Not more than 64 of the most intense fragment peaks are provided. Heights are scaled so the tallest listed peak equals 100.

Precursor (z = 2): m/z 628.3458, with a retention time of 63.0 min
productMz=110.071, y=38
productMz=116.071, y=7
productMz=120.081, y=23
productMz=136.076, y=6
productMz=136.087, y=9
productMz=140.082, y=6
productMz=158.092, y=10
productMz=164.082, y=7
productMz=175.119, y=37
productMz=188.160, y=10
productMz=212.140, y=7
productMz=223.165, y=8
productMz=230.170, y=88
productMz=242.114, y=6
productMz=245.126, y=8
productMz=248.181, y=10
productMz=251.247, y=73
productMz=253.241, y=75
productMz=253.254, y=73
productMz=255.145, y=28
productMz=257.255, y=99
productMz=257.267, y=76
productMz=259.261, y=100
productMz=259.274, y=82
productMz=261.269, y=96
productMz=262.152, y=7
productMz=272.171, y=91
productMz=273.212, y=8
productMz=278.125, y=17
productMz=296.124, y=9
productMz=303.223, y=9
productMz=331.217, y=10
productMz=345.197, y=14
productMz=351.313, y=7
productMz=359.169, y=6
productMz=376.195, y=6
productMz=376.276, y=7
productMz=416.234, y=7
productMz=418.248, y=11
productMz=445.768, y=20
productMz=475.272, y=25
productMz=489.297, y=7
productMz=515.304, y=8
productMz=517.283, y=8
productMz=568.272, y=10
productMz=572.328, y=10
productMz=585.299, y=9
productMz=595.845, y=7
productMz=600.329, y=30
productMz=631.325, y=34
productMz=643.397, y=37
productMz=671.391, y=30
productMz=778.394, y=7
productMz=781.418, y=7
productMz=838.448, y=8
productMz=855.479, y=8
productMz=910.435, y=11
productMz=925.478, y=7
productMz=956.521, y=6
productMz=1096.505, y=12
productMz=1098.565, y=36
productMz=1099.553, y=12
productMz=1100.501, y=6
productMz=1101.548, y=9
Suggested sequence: (tmt)-TSGPVPSEPR [secure]
Chemical formula: C51[13C]4H91N14[15N]O18; Bond coverage: 8 of 9; Protein's organism: Mytilus galloprovincialis; Observed mass: 1254.677 Da; Order taken from the database: P6-S7
Peaks accounted for: 175.119 [y1], 272.171 [y2], 585.299 [y5], 781.418 [y7], 838.448 [y8], 925.478 [y9], 331.217 [b1], 418.248 [b2], 475.272 [b3], 572.328 [b4], 671.391 [b5], 855.479 [b7], 158.092 [y1-NH3], 255.145 [y2-NH3], 568.272 [y5-NH3], 303.223 [a1], 643.397 [a5], 230.170 [tag ion]

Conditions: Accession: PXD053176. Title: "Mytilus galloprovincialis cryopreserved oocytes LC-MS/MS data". Biological source: Mytilus galloprovincialis. Sample conditions: material: oocytes; multiplexed conditions: seawater control, DMSO 1.5 M, ethylene glycol 1.5 M, each cryoprotectant with flash freezing or monitored slow freezing; fraction: 3. Enzyme used for proteolysis: trypsin. Measured on LTQ Orbitrap Elite.